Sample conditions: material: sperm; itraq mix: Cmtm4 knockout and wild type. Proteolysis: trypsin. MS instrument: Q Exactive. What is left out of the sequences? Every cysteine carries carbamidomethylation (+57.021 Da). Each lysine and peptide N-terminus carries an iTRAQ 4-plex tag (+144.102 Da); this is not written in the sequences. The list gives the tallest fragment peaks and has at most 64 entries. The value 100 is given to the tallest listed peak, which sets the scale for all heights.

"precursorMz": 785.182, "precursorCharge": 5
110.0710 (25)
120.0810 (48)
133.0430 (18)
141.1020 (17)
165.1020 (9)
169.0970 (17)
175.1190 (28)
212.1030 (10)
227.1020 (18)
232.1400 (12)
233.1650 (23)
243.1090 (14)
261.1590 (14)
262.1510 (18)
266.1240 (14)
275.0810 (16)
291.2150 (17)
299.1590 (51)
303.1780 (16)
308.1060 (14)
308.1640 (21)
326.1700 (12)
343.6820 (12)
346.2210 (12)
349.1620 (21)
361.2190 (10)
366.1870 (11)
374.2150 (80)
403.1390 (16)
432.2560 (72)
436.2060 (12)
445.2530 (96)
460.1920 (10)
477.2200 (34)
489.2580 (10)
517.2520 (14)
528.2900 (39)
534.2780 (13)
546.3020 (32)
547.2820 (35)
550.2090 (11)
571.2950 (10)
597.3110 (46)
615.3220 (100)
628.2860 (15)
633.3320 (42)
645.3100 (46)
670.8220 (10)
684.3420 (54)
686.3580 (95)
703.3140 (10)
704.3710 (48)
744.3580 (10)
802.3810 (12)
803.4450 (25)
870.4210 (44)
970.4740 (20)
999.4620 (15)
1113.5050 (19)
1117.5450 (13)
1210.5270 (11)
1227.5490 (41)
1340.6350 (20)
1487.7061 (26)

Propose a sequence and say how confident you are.
SAAATSAVPAPNHQPEVFCNQIFINNEWHDAVSR (confidence 99%)

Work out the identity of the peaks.
110.0710 [imm(H)], 120.0810 [imm(F)], 133.0430 [imm(C(cam))], 141.1020 [internal PA-CO], 169.0970 [internal PA], 175.1190 [y1+], 212.1030 [internal PN], 227.1020 [internal PE], 232.1400 [b1+], 233.1650 [internal IF-CO], 243.1090 [internal NQ], 261.1590 [internal IF], 262.1510 [y2+], 266.1240 [internal HQ], 275.0810 [internal CN], 303.1780 [b2+], 308.1060 [internal FC], 326.1700 [internal PEV], 346.2210 [a3+], 349.1620 [internal PNH], 361.2190 [y3+], 374.2150 [b3+], 403.1390 [internal CNQ], 432.2560 [y4+], 445.2530 [b4+], 477.2200 [internal PNHQ], 517.2520 [internal PAPNH], 528.2900 [b5-H2O+], 546.3020 [b5+], 547.2820 [y5+], 550.2090 [internal FCNQ], 615.3220 [b6-H2O+], 633.3320 [b6+], 645.3100 [internal PAPNHQ], 670.8220 [y11++], 684.3420 [y6+], 686.3580 [b7-H2O+], 703.3140 [internal PNHQPE], 704.3710 [b7+], 744.3580 [y12++], 803.4450 [b8+], 870.4210 [y7+], 999.4620 [y8+], 1113.5050 [y9+], 1210.5270 [y10-NH3+], 1227.5490 [y10+], 1340.6350 [y11+], 1487.7061 [y12+]

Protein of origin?
Aldehyde dehydrogenase, mitochondrial (Aldh2, P47738), residues 20 to 53.

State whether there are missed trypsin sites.
None present.